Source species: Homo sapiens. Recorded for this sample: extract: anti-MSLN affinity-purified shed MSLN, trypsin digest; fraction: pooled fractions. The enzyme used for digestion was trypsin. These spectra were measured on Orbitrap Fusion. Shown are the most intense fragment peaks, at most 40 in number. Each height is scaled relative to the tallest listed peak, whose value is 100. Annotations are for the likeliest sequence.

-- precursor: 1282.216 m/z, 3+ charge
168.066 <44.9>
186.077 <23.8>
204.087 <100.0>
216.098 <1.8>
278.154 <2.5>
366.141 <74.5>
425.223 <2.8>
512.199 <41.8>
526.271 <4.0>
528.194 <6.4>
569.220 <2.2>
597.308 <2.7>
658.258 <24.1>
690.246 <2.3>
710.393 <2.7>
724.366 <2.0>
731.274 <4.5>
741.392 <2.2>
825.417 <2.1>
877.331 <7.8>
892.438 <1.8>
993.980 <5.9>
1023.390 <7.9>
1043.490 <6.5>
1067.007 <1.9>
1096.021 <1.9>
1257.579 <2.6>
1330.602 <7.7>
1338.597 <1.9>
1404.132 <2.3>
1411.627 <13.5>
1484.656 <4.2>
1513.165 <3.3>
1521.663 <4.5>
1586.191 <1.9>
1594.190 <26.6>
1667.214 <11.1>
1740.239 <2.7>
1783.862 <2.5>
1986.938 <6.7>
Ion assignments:
y2 278.154
y3 425.223
y4 526.271
y5 597.308
y6 710.393
y7 825.417
y9 1043.490
b7 741.392
b7-17 724.366
ox HexNAc-2H2O 168.066
ox HexNAc-H2O 186.077
ox HexNAc 204.087
ox HexHexNAc 366.141
ox HexHexNAcFuc 512.199
ox Hex2HexNAc 528.194
Y0(2+) 892.438
Y1(2+) 993.980
Y1+Fuc(2+) 1067.007
Y4(2+) 1257.579
Y5(2+) 1338.597
Y0 1783.862
internal SQ 216.098
Proposed peptide: ALSQQNVSMDLATFMK plus an N-glycan near 2061 Da; its composition is open - 0.90
Neutral mass: 3843.626 Da